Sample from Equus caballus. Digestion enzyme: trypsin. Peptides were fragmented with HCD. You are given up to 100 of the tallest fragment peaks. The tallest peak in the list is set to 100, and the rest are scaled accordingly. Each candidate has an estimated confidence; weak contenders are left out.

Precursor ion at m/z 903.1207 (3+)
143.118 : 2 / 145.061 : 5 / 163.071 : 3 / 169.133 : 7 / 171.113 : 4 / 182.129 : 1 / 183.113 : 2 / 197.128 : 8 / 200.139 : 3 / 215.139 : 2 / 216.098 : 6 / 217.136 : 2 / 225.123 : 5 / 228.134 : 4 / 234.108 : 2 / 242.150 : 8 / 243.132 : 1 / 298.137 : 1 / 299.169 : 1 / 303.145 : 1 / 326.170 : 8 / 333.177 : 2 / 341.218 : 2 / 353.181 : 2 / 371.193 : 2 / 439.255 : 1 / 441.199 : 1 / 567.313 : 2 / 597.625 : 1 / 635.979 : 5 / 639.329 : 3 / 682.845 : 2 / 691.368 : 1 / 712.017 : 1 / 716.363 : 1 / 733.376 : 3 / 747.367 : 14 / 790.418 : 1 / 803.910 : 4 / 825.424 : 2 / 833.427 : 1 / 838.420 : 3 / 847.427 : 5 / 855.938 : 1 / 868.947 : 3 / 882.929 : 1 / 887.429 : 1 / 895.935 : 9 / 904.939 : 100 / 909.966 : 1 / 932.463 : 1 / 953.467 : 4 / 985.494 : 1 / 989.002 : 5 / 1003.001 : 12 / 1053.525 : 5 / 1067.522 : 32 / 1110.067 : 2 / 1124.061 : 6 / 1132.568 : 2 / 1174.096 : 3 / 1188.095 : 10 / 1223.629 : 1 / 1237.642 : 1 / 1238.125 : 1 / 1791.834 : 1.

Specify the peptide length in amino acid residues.
24 amino acid residues.

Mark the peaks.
{"b15²⁺": 904.939, "b18²⁺": 1067.522, "b12²⁺": 747.367, "b17²⁺": 1003.001, "b20²⁺": 1188.095, "b15-H2O²⁺": 895.935, "PVE internal": 326.170, "PV internal": 197.128, "LQ internal": 242.150, "PV-CO internal": 169.133, "b19²⁺": 1124.061, "y3-H2O": 216.098, "y2-H2O": 145.061, "b14²⁺": 847.427, "EL-H2O internal": 225.123, "b13²⁺": 803.910, "b16²⁺": 953.467, "QV internal": 228.134, "VA internal": 171.113, "b10²⁺": 639.329, "y2": 163.071, "QV-CO internal": 200.139, "b14-H2O²⁺": 838.420, "ELQ-H2O internal": 353.181, "EL-CO internal": 215.139, "b11²⁺": 682.845, "VA-CO internal": 143.118, "PVELQ internal": 567.313, "b9-NH3": 1132.568, "ELQ internal": 371.193, "y4": 333.177, "y3": 234.108, "LQV internal": 341.218, "b5-NH3": 716.363, "PVEL internal": 439.255, "b2-NH3": 303.145, "b15-NH3": 1791.834, "DPVE internal": 441.199, "QVA internal": 299.169, "b8-NH3": 985.494, "EL internal": 243.132}

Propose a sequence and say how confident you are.
YRAWRPTAFQSELSDPVELQVAGS, very high, 99%